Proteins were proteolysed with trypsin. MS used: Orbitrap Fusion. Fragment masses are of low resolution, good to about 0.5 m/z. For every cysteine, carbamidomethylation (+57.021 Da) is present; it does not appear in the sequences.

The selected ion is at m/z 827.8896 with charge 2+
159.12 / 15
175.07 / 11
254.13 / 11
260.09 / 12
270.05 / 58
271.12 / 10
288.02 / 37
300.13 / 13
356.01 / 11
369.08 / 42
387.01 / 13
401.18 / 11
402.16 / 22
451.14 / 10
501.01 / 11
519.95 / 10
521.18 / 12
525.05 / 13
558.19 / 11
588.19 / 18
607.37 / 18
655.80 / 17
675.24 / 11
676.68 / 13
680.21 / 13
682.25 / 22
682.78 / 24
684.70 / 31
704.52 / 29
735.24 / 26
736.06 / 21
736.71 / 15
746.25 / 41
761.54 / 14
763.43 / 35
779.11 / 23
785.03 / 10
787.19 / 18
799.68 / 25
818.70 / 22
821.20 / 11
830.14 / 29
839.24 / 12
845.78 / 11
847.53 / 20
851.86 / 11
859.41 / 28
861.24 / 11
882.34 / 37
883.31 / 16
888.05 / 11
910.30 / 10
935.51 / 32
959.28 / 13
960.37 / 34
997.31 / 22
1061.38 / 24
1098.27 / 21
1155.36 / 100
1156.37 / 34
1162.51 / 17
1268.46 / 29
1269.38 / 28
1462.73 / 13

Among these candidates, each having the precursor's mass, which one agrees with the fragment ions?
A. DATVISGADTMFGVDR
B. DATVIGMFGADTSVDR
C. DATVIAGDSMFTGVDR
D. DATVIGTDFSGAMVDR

Chosen: D (DATVIGTDFSGAMVDR). Count the b and y ions that match: 8 for A, 9 for B, 8 for C and 11 for D.

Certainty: confident
Ions assigned:
159.12: a2
175.07: y1
260.09: a3
270.05: b3-H2O
288.02: b3
369.08: b4-H2O
387.01: b4
684.70: y13(2+)
735.24: y7
818.70: p-H2O(2+)
882.34: y8
883.31: y8+i
997.31: y9
1098.27: y10
1155.36: y11
1156.37: y11+i
1268.46: y12
1269.38: y12+i